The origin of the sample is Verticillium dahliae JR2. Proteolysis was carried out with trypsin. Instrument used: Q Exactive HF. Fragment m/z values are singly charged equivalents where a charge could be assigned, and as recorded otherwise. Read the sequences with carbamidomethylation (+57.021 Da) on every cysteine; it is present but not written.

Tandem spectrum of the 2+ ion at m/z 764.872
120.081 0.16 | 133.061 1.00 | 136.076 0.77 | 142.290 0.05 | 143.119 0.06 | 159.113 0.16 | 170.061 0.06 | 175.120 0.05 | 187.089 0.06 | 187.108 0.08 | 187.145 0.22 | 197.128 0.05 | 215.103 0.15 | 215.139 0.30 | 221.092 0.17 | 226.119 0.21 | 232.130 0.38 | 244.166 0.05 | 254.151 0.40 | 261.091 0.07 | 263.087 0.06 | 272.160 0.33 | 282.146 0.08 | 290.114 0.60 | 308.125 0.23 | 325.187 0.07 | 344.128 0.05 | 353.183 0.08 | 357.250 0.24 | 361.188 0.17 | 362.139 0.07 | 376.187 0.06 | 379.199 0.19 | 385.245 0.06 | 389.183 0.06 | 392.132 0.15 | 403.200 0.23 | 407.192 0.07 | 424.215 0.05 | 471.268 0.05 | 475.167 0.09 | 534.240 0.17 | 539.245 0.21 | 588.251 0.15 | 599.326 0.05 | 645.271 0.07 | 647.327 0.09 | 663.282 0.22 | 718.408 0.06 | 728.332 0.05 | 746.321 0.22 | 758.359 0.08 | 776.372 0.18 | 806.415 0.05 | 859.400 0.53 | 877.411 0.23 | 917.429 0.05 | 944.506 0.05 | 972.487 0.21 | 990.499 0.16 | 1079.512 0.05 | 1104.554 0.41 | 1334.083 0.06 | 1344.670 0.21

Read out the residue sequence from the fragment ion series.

The precursor has m/z 764.872 and charge 2+, which gives a neutral mass of 1527.729 Da.

Stepping through the y ions from the C-terminus, beginning from water plus a proton (19.018):
y1 133.061: +114.043 = N
y2 232.130: +99.069 = V
y4 376.187: +144.057 = possibly G + S
y5 539.245: +163.058 = Y
Spacing between the final y ion and MH+: 989.49 = an unresolved gap

b-ion ladder, read starting at the N-terminus, from a single proton (1.007):
b2 215.139: +214.132 = possibly L/I + T
b3 272.160: +57.021 = G
b4 385.245: +113.085 = L/I
b6 647.327: +262.082 = possibly D + F, or D + M(+15.99), or M + M
b7 776.372: +129.045 = E
b8 877.411: +101.039 = T
b9 990.499: +113.088 = L/I

That gives [214.132 Da]GL[262.082 Da]ETLY[144.057 Da]VN; these steps do not settle the rest. Any L could be I.

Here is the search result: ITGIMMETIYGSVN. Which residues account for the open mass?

214.132 Da is IT, whose residues add up to 214.132.
262.082 Da is MM, whose residues add up to 262.081.
144.057 Da is GS, whose residues add up to 144.053.
The whole peptide comes to 1527.731 Da, against 1527.729 measured.

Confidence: 0.99
Interpreted peaks: 133.061 -> y1 | 232.130 -> y2 | 376.187 -> y4 | 539.245 -> y5 | 215.139 -> b2 | 272.160 -> b3 | 385.245 -> b4 | 647.327 -> b6 | 776.372 -> b7 | 877.411 -> b8 | 990.499 -> b9 | 215.103 -> y2-NH3 | 197.128 -> b2-H2O | 254.151 -> b3-H2O | 758.359 -> b7-H2O | 859.400 -> b8-H2O | 972.487 -> b9-H2O | 187.145 -> a2 | 244.166 -> a3 | 357.250 -> a4 | 159.113 -> internal SV-CO | 187.108 -> internal SV | 221.092 -> internal YG | 261.091 -> internal ME | 263.087 -> internal MM | 290.114 -> internal YGS-H2O | 308.125 -> internal YGS | 344.128 -> internal MET-H2O | 362.139 -> internal MET | 392.132 -> internal MME | 403.200 -> internal TGIM | 407.192 -> internal YGSV | 136.076 -> Imm-Y